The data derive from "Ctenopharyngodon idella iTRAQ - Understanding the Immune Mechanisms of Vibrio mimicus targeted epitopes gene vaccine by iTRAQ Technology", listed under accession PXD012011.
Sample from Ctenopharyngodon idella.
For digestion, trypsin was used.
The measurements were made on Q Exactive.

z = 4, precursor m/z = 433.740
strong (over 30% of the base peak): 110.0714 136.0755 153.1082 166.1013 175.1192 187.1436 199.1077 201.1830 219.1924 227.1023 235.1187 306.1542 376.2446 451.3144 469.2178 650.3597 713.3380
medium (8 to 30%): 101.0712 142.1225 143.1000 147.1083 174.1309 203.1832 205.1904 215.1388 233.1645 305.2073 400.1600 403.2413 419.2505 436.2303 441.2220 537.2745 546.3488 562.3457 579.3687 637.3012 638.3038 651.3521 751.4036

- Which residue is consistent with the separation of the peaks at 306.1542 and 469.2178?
  The two peaks differ by 163.0636; this matches tyrosine (Y), residue mass 163.0633.

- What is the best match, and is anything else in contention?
    PHAYPFLTPEQK(+304.21), probability 99%

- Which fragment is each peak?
  b2 (235.1187), y1 (451.3144), imm H (110.0714), b4 (469.2178), b3 (306.1542), imm Y (136.0755), b6 (713.3380), y2-17 (562.3457), imm Q (101.0712), y2 (579.3687), y4^2+ (403.2413), a4 (441.2220)

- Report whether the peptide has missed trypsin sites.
  Zero missed sites.

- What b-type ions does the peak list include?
  b2, b3, b4 and b6.

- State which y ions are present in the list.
  y1, y2 and y4.

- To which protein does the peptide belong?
  Fructose-bisphosphate aldolase (A0A162BDB6), residues 2 to 13.